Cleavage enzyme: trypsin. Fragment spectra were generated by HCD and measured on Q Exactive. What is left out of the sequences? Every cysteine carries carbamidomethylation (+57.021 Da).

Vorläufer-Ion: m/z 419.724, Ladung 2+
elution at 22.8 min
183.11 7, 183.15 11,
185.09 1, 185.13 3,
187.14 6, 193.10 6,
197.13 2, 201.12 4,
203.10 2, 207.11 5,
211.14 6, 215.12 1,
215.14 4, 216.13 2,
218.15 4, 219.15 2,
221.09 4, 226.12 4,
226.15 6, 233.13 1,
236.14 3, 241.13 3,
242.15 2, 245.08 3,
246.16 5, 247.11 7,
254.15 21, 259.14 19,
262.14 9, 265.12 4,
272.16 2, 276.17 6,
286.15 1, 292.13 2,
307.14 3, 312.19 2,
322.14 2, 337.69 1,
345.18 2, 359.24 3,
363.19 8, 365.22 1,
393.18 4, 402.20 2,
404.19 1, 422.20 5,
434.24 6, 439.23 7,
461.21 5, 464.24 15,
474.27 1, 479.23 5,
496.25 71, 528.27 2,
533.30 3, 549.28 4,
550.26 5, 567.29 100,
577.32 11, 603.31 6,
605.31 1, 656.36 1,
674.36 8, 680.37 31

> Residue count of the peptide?
8 residues in total.

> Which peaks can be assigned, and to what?
276.17 → y2
439.23 → y3
496.25 → y4
567.29 → y5
680.37 → y6
272.16 → b3
259.14 → y2-NH3
422.20 → y3-NH3
479.23 → y4-NH3
549.28 → y5-H2O
550.26 → y5-NH3
254.15 → b3-H2O
185.13 → internal LA
187.14 → internal TL-CO
193.10 → internal GY-CO
197.13 → internal TL-H2O
215.14 → internal TL
221.09 → internal GY
242.15 → internal LAG
247.11 → internal YT-H2O
265.12 → internal YT
292.13 → internal AGY
322.14 → internal GYT
393.18 → internal AGYT

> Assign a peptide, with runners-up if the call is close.
- GTLAGYTR 99%

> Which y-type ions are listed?
y2, y3, y4, y5 and y6.

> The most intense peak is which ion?
Identity of m/z 567.29: y5 - the last 5 residues (AGYTR), charge 1+.